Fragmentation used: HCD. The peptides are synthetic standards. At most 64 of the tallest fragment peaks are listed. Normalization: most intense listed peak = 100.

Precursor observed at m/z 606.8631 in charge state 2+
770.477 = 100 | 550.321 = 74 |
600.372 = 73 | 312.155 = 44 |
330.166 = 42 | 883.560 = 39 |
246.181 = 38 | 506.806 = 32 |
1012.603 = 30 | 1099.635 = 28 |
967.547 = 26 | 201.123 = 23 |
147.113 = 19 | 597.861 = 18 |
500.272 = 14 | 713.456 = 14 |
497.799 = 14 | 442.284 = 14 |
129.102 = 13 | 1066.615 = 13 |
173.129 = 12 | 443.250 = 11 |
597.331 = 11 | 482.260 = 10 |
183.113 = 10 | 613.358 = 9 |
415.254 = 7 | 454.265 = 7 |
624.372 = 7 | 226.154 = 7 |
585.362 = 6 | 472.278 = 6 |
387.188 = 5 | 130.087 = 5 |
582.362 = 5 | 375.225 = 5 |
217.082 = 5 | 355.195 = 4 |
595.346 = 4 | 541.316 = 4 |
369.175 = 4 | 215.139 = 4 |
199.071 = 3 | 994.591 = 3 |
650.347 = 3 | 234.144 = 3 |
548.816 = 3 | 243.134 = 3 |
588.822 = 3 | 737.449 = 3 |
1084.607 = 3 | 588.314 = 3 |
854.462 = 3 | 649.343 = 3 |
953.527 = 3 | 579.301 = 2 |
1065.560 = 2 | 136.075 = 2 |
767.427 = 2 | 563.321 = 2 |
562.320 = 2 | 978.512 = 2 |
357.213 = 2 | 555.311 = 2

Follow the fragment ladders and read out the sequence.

The 2+ precursor at m/z 606.8631 corresponds to a neutral mass of 1211.712 Da.

y series | from C-terminus | start H2O + H+ (19.018):
y1 147.113: +128.095 = K
y2 246.181: +99.068 = V
y3 375.225: +129.044 = E
y5 600.372: +225.147 = a mass that would fit K + P
y6 713.456: +113.084 = L/I
y7 770.477: +57.021 = G
y8 883.560: +113.083 = L/I
y9 1012.603: +129.043 = E
y10 1099.635: +87.032 = S
MH+ - last y ion: 113.08 = L/I

b series, N-terminal end first, starting from the mass of a proton (1.007):
b2 201.123: +200.116 = a mass that would fit L/I + S, or T + V
b3 330.166: +129.043 = E
b4 443.250: +113.084 = L/I
b5 500.272: +57.022 = G
b6 613.358: +113.086 = L/I
b ion 967.547: +354.189 = an unassigned stretch
b ion 1066.615: +99.068 = V
From the final b ion to the full peptide (MH+, water subtracted): 128.09 = K

Together the steps give LSELGL[225.147]EVK, with each open stretch written as its mass. Leu and Ile weigh the same, so both are written L.

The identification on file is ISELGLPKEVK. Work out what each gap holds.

225.147: PK, 225.148 by calculation
The whole peptide comes to 1211.713 Da, against 1211.712 measured.

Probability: 99%
Peak identities: y1 at 147.11, y2 at 246.18, y3 at 375.23, y5 at 600.37, y6 at 713.46, y7 at 770.48, y8 at 883.56, y8++ at 442.28, y9 at 1012.60, y9++ at 506.81, y10 at 1099.64, y10++ at 550.32, b2 at 201.12, b3 at 330.17, b4 at 443.25, b5 at 500.27, b6 at 613.36, b9 at 967.55, b10 at 1066.62, y1-H2O at 129.10, y1-NH3 at 130.09, y3-H2O at 357.21, y5-H2O at 582.36, y9-H2O at 994.59, y9-H2O++ at 497.80, y10-H2O++ at 541.32, b2-H2O at 183.11, b3-H2O at 312.16, b5-H2O at 482.26, b6-H2O at 595.35, a2 at 173.13, a4 at 415.25, a5 at 472.28, a6 at 585.36, precursor-H2O++ at 597.86, internal-SE-H2O at 199.07, internal-EL-CO at 215.14, internal-SE at 217.08, internal-PK at 226.15, internal-EL at 243.13, internal-PKE at 355.20, internal-SELG at 387.19, internal-PKEV at 454.27